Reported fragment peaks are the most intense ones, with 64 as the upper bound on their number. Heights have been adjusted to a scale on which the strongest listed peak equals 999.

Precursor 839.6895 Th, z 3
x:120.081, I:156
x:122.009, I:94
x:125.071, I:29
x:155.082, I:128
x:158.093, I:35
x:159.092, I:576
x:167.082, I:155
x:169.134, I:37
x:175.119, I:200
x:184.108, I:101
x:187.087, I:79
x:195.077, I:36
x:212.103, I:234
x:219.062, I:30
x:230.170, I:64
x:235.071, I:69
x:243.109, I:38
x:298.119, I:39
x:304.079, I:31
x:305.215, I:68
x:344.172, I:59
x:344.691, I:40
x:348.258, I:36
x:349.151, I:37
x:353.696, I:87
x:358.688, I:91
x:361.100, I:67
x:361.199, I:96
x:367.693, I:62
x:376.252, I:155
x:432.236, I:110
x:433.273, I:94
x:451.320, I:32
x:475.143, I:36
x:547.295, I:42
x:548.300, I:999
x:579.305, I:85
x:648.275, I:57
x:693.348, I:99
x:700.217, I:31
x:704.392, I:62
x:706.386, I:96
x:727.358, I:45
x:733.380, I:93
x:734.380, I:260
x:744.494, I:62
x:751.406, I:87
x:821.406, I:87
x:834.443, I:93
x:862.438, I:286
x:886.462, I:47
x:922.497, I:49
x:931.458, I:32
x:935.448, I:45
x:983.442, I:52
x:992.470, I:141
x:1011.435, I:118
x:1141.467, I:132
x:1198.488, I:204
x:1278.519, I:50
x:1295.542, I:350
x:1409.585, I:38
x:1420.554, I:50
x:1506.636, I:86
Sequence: [+304.2071]-AGDWQC[+45.9877]PNPGC[+45.9877]GNQNFAWR (0.99)
Calculated monoisotopic mass: 2516.0567 Da; Intensity explained: 78%; Bond coverage: 18 of 18; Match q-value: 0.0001; From protein: RNA-binding protein EWS (EWSR1, Q01844); Position in protein: 519-537; Protein's organism: Homo sapiens; Order not shown by the fragments: none
Peak identities: imm. F = 120.081; internal PG = 155.082; y1-17 = 158.093; imm. W = 159.092; y1 = 175.119; internal PN-28 = 184.108; internal PN = 212.103; internal NQ = 243.109; internal PGC[+45.9877] = 304.079; tag ion = 305.215; y2-17 = 344.172; a1 = 348.258; internal C[+45.9877]PN = 361.100; y2 = 361.199; b1 = 376.252; y3 = 432.236; b2 = 433.273; internal PGC[+45.9877]GN = 475.143; b3 = 548.300; y4 = 579.305; y11(2+) = 648.275; y5 = 693.348; a4 = 706.386; b4 = 734.380; y6 = 821.406; a5 = 834.443; b5 = 862.438; y7 = 935.448; a6 = 983.442; y8 = 992.470; b6 = 1011.435; y9 = 1141.467; y10 = 1198.488; y11-17 = 1278.519; y11 = 1295.542; y12 = 1409.585; y13 = 1506.636

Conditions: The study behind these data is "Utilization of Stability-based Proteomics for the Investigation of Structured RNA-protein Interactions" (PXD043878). The specimen is from Homo sapiens. The sample: strain: LNCaP; material: nuclear lysate. Proteolysis was carried out with trypsin. MS instrument: Orbitrap Exploris 480 | fragmentation: HCD.